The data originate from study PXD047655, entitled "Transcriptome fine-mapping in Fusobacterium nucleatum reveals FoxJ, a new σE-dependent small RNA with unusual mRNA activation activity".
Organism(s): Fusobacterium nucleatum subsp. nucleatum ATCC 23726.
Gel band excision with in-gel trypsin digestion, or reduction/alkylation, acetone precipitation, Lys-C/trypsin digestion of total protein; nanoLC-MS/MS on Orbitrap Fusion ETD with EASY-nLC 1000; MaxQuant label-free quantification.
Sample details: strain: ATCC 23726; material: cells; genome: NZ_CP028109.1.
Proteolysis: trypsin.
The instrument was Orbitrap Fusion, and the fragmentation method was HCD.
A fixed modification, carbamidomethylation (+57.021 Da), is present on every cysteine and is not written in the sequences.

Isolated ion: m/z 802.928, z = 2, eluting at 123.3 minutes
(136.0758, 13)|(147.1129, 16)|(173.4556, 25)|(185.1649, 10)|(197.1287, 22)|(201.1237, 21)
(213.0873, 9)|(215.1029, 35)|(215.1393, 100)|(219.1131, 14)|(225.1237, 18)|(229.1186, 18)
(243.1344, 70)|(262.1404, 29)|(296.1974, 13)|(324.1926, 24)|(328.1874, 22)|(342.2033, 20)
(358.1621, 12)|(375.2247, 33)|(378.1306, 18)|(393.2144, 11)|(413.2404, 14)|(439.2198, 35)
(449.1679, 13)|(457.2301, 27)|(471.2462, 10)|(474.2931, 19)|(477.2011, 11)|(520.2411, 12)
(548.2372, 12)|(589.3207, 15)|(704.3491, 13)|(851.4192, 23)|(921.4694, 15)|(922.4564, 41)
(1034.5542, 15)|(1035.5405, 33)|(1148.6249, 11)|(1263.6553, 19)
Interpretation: ELVDILAFN(deam)DVIDK
P(correct): 0.99
PTMs: deamidation on N9
Chemical formula: C73H117N15O25
Theoretical neutral mass: 1603.8345 Da
Cleavages seen: 12 of 13
Source protein: peptidylprolyl isomerase (HMPREF0397_0661, D5RBS6)
Location: 76-89
Protein's organism: Fusobacterium nucleatum
Observed mass: 1603.841 Da
Labelled peaks:
y1	147.1129
y2	262.1404
y3	375.2247
y4	474.2931
y5	589.3207
y6	704.3491
y7	851.4192
y8	922.4564
y9	1035.5405
y10	1148.6249
y11	1263.6553
b2	243.1344
b3	342.2033
b4	457.2301
b2-H2O	225.1237
b3-H2O	324.1926
b4-H2O	439.2198
a2	215.1393
internal-DI-CO	201.1237
internal-VD	215.1029
internal-AF	219.1131
internal-DI	229.1186
internal-LVD	328.1874
internal-FN(deam)D	378.1306
internal-DILA	413.2404
internal-AFN(deam)D	449.1679
internal-FN(deam)DV	477.2011